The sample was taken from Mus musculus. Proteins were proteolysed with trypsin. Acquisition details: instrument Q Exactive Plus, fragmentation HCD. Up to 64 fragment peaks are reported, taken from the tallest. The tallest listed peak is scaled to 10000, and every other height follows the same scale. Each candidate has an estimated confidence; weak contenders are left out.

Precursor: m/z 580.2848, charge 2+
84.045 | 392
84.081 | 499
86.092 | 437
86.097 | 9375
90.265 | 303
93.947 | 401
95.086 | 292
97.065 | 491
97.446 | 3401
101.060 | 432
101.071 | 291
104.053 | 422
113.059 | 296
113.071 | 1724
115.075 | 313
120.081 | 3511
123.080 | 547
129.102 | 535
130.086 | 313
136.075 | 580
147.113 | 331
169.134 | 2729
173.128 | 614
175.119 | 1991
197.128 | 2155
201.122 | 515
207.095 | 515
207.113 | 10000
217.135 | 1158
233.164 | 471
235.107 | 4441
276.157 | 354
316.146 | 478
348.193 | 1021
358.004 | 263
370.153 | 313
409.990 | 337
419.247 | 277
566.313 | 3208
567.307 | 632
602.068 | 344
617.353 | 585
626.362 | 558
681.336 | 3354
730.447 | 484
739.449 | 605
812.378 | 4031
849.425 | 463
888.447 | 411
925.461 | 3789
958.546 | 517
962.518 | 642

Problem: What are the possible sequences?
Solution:
* SFLMDFMLR (99%)

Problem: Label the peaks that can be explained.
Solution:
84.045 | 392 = none
84.081 | 499 = none
86.092 | 437 = none
86.097 | 9375 = immonium L/I
90.265 | 303 = none
93.947 | 401 = none
95.086 | 292 = none
97.065 | 491 = none
97.446 | 3401 = none
101.060 | 432 = none
101.071 | 291 = none
104.053 | 422 = immonium M
113.059 | 296 = none
113.071 | 1724 = none
115.075 | 313 = none
120.081 | 3511 = immonium F
123.080 | 547 = none
129.102 | 535 = none
130.086 | 313 = none
136.075 | 580 = none
147.113 | 331 = none
169.134 | 2729 = none
173.128 | 614 = none
175.119 | 1991 = y(1)
197.128 | 2155 = none
201.122 | 515 = none
207.095 | 515 = none
207.113 | 10000 = a(2)
217.135 | 1158 = none
233.164 | 471 = none
235.107 | 4441 = b(2)
276.157 | 354 = none
316.146 | 478 = none
348.193 | 1021 = b(3)
358.004 | 263 = none
370.153 | 313 = none
409.990 | 337 = none
419.247 | 277 = y(3)
566.313 | 3208 = y(4)
567.307 | 632 = none
602.068 | 344 = none
617.353 | 585 = none
626.362 | 558 = none
681.336 | 3354 = y(5)
730.447 | 484 = none
739.449 | 605 = none
812.378 | 4031 = y(6)
849.425 | 463 = none
888.447 | 411 = none
925.461 | 3789 = y(7)
958.546 | 517 = none
962.518 | 642 = none